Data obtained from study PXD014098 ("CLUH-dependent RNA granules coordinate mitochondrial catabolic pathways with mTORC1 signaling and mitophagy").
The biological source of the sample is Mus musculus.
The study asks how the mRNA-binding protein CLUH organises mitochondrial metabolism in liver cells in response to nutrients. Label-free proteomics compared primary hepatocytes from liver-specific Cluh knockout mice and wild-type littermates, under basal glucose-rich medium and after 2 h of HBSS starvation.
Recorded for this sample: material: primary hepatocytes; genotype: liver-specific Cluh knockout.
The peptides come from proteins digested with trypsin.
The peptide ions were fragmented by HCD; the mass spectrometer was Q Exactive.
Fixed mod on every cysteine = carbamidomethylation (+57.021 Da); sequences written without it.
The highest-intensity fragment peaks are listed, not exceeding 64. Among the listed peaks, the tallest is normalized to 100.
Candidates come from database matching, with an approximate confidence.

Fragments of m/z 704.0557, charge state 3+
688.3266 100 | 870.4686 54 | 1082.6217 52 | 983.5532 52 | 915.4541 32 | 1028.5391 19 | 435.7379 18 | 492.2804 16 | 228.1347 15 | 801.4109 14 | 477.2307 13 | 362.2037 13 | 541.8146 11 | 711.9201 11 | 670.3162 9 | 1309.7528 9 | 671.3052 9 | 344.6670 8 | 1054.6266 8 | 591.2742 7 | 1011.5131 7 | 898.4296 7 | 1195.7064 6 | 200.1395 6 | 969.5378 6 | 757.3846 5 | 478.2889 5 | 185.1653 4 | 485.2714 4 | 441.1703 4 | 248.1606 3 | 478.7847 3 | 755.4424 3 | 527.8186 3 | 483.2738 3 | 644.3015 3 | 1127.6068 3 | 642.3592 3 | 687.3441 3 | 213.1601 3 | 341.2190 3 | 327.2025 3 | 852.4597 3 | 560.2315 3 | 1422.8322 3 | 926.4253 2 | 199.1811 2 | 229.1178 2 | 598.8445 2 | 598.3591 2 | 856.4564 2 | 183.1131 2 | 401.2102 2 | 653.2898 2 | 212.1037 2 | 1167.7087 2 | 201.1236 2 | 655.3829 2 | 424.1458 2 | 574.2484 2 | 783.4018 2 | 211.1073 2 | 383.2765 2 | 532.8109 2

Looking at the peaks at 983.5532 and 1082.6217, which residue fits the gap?
The residue mass of valine (V) is 99.0684, which matches the gap of 99.0685.

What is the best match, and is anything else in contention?
LIRDGSIDLVINLPNN[+0.9840]NTK
Confidence in the match: high, 95%

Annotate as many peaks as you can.
m/z 688.3266: y6
m/z 870.4686: b8
m/z 1082.6217: b10
m/z 983.5532: b9
m/z 915.4541: y8
m/z 1028.5391: y9
m/z 435.7379: b8++
m/z 492.2804: b9++
m/z 228.1347: internal IN
m/z 801.4109: y7
m/z 477.2307: y4
m/z 362.2037: y3
m/z 541.8146: b10++
m/z 711.9201: b13++
m/z 670.3162: y6-H2O
m/z 1309.7528: b12
m/z 671.3052: y6-NH3
m/z 344.6670: y6++
m/z 1054.6266: a10
m/z 591.2742: y5
m/z 1011.5131: y9-NH3
m/z 898.4296: y8-NH3
m/z 1195.7064: b11
m/z 200.1395: internal IN-CO
m/z 185.1653: internal LV-CO
m/z 441.1703: internal PNN[+0.9840]N
m/z 248.1606: y2
m/z 755.4424: b7
m/z 483.2738: b9-H2O++
m/z 1127.6068: y10
m/z 642.3592: b6
m/z 213.1601: internal LV
m/z 341.2190: internal INL
m/z 327.2025: internal VIN
m/z 852.4597: b8-H2O
m/z 1422.8322: b13
m/z 199.1811: a2
m/z 229.1178: internal ID
m/z 598.3591: b11++
m/z 183.1131: internal SI-H2O
m/z 401.2102: y7++
m/z 212.1037: internal PN
m/z 1167.7087: a11
m/z 201.1236: internal SI
m/z 655.3829: b12++
m/z 574.2484: y5-NH3
m/z 783.4018: y7-H2O
m/z 383.2765: b3
m/z 532.8109: b10-H2O++

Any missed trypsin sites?
Missed sites: 1, after R3.

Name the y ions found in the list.
y2, y3, y4, y5, y6, y7, y8, y9 and y10.